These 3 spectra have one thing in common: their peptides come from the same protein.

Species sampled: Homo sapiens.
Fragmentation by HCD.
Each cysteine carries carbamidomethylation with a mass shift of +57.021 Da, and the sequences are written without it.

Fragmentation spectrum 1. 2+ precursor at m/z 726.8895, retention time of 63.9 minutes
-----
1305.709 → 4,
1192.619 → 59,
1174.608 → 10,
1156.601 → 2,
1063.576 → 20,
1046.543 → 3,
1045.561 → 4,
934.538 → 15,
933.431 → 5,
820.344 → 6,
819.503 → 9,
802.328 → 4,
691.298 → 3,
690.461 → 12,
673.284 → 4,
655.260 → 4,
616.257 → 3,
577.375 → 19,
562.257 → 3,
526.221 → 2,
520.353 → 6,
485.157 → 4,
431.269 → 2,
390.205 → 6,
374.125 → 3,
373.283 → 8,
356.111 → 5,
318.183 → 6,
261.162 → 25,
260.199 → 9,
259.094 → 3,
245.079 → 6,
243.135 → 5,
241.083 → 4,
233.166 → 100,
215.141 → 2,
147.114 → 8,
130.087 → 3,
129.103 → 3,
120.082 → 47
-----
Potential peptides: {"FIEEDELGFILK": 0.99}
Assignments:
-----
1305.709 → 4 "y11",
1192.619 → 59 "y10",
1174.608 → 10 "y10-H2O",
1156.601 → 2 "?",
1063.576 → 20 "y9",
1046.543 → 3 "y9-NH3",
1045.561 → 4 "y9-H2O",
934.538 → 15 "y8",
933.431 → 5 "b8",
820.344 → 6 "?",
819.503 → 9 "y7",
802.328 → 4 "?",
691.298 → 3 "?",
690.461 → 12 "y6",
673.284 → 4 "?",
655.260 → 4 "?",
616.257 → 3 "?",
577.375 → 19 "y5",
562.257 → 3 "?",
526.221 → 2 "?",
520.353 → 6 "y4",
485.157 → 4 "?",
431.269 → 2 "int LGFI",
390.205 → 6 "b3",
374.125 → 3 "int EED",
373.283 → 8 "y3",
356.111 → 5 "int EED-H2O",
318.183 → 6 "int LGF",
261.162 → 25 "b2",
260.199 → 9 "y2",
259.094 → 3 "int EE",
245.079 → 6 "int ED",
243.135 → 5 "int IE",
241.083 → 4 "int EE-H2O",
233.166 → 100 "a2",
215.141 → 2 "int IE-CO",
147.114 → 8 "y1",
130.087 → 3 "y1-NH3",
129.103 → 3 "y1-H2O",
120.082 → 47 "immonium F"
-----

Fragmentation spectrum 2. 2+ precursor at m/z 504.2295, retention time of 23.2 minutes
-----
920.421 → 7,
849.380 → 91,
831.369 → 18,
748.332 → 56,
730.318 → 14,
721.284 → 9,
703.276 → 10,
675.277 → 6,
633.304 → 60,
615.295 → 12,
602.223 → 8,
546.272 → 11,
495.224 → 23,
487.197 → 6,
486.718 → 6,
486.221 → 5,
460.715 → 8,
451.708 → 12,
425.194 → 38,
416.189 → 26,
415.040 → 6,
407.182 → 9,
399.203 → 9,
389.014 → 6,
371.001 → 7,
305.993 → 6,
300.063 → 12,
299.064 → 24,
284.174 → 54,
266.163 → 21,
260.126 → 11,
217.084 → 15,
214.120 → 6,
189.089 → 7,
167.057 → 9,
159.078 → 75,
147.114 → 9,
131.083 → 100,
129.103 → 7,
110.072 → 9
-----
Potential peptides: {"SATDSFDHK": 0.99}
Assignments:
-----
920.421 → 7 "y8",
849.380 → 91 "y7",
831.369 → 18 "y7-H2O",
748.332 → 56 "y6",
730.318 → 14 "y6-H2O",
721.284 → 9 "?",
703.276 → 10 "?",
675.277 → 6 "?",
633.304 → 60 "y5",
615.295 → 12 "y5-H2O",
602.223 → 8 "?",
546.272 → 11 "y4",
495.224 → 23 "p-H2O++",
487.197 → 6 "int SFDH",
486.718 → 6 "?",
486.221 → 5 "?",
460.715 → 8 "y8++",
451.708 → 12 "y8-H2O++",
425.194 → 38 "y7++",
416.189 → 26 "y7-H2O++",
415.040 → 6 "?",
407.182 → 9 "?",
399.203 → 9 "y3",
389.014 → 6 "?",
371.001 → 7 "?",
305.993 → 6 "?",
300.063 → 12 "?",
299.064 → 24 "?",
284.174 → 54 "y2",
266.163 → 21 "y2-H2O",
260.126 → 11 "b3",
217.084 → 15 "int TD",
214.120 → 6 "?",
189.089 → 7 "int TD-CO",
167.057 → 9 "?",
159.078 → 75 "b2",
147.114 → 9 "y1",
131.083 → 100 "a2",
129.103 → 7 "y1-H2O",
110.072 → 9 "immonium H"
-----

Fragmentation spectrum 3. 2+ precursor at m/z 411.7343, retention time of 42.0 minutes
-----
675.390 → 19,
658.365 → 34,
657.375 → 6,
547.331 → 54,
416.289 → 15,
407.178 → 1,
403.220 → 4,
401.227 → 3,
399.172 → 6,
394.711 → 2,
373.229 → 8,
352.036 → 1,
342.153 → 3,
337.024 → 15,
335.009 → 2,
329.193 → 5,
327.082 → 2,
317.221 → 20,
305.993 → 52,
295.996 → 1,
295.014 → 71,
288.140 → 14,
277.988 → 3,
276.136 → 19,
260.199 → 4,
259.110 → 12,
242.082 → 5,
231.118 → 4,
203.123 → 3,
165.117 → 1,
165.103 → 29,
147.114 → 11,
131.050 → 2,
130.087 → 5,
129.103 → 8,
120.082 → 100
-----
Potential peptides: {"FQMVGLK": 0.99}
Assignments:
-----
675.390 → 19 "y6",
658.365 → 34 "y6-NH3",
657.375 → 6 "?",
547.331 → 54 "y5",
416.289 → 15 "y4",
407.178 → 1 "b3",
403.220 → 4 "p-NH3++",
401.227 → 3 "int MVGL",
399.172 → 6 "?",
394.711 → 2 "?",
373.229 → 8 "?",
352.036 → 1 "?",
342.153 → 3 "?",
337.024 → 15 "?",
335.009 → 2 "?",
329.193 → 5 "?",
327.082 → 2 "?",
317.221 → 20 "y3",
305.993 → 52 "?",
295.996 → 1 "?",
295.014 → 71 "?",
288.140 → 14 "int MVG",
277.988 → 3 "?",
276.136 → 19 "b2",
260.199 → 4 "y2",
259.110 → 12 "b2-NH3",
242.082 → 5 "?",
231.118 → 4 "int MV",
203.123 → 3 "int MV-CO",
165.117 → 1 "?",
165.103 → 29 "?",
147.114 → 11 "y1",
131.050 → 2 "?",
130.087 → 5 "y1-NH3",
129.103 → 8 "y1-H2O",
120.082 → 100 "immonium F"
-----

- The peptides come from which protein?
  Parvalbumin alpha (PVALB, P20472).

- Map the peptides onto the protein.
  SATDSFDHK (20-28), FQMVGLK (31-37), FIEEDELGFILK (58-69).

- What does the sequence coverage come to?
  28 of 110 residues, which is 25%.